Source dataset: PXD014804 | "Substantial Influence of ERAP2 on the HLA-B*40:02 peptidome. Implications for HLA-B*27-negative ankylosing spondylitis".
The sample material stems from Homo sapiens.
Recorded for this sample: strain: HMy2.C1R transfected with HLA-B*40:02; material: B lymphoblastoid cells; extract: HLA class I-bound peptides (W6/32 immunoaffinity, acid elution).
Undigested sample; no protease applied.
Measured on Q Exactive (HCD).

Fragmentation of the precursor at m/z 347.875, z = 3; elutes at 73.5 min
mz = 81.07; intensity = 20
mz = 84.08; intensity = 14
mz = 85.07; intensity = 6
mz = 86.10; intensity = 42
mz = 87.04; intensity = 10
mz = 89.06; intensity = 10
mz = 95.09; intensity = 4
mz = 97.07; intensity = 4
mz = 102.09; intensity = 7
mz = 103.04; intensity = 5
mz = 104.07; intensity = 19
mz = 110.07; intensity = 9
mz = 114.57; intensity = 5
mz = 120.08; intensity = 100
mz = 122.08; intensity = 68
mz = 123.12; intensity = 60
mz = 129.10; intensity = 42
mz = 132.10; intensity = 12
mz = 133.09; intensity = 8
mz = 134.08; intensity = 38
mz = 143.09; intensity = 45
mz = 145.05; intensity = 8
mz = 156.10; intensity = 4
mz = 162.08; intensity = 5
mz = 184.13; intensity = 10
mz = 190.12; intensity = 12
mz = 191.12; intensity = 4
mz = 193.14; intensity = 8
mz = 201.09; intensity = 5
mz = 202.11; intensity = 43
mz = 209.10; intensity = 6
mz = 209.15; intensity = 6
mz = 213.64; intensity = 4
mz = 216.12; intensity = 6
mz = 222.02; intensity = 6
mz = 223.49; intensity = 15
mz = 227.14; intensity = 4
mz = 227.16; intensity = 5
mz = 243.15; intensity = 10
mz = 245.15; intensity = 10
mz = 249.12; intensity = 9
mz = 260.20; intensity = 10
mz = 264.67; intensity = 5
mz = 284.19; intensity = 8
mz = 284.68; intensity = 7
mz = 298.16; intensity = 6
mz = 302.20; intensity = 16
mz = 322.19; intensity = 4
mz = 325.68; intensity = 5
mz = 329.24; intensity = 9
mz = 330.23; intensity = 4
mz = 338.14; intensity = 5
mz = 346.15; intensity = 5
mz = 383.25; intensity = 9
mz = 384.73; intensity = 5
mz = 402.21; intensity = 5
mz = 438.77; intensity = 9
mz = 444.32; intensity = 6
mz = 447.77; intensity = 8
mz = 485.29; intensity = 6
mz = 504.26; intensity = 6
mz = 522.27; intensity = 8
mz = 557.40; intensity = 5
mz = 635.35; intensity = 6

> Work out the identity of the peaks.
132.10	y1+ +L
260.20	y2+ +K
444.32	y4+ +AI
557.40	y5+ +L
383.25	y7++ +AH
447.77	y8++ +E
438.77	y8-H2O++
249.12	a2+
322.19	internal AHL
338.14	internal EAH
84.08	imm(K-NH3)
86.10	imm(L/I)
110.07	imm(H)
120.08	imm(F)

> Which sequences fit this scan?
FEAHLAIKL (prob. 99%)

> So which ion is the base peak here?
The peak at m/z 120.08 is assigned to imm(F), which represents the immonium ion of phenylalanine.